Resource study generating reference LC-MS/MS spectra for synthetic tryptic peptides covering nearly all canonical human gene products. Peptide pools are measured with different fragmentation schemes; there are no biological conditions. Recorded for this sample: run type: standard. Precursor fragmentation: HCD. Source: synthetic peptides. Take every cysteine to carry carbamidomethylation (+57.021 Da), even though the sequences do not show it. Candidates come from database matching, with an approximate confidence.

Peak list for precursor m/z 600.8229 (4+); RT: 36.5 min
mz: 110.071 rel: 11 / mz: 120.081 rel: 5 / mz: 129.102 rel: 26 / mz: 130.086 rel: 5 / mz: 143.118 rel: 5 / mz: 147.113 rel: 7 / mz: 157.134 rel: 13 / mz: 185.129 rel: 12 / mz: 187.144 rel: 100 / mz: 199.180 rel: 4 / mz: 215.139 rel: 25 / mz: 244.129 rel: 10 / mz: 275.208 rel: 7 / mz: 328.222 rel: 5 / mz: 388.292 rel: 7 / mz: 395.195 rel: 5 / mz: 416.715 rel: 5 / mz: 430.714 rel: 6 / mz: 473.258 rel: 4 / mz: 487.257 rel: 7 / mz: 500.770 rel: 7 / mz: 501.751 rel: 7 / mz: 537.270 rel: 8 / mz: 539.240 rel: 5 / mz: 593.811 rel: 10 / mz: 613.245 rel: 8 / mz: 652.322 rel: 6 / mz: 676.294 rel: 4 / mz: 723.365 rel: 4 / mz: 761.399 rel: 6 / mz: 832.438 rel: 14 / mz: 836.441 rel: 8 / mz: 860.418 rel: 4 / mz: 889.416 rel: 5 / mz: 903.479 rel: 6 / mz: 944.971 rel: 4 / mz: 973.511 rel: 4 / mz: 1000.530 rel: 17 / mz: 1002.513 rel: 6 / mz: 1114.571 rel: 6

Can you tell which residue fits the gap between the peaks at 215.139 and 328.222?
Difference 113.083, in line with leucine or isoleucine (L/I) (residue mass 113.084).

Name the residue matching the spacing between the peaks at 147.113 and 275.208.
With a residue mass of 128.095, lysine (K) matches the gap of 128.095.

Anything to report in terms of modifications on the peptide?
Negative.

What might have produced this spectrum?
{"TLLALGCHIAHVNPAAEEDLKK": "99%"}

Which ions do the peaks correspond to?
imm. H 110.071 | y1-H2O 129.102 | y1-NH3 130.086 | y1 147.113 | int. LA-CO 157.134 | int. LA 185.129 | a2 187.144 | b2 215.139 | y2 275.208 | b3 328.222 | y3 388.292 | y9++ 500.770 | int. PAAEED 613.245 | y6 761.399 | y7 832.438 | y15++ 836.441 | y8 903.479 | y17++ 944.971 | y9 1000.530 | y10 1114.571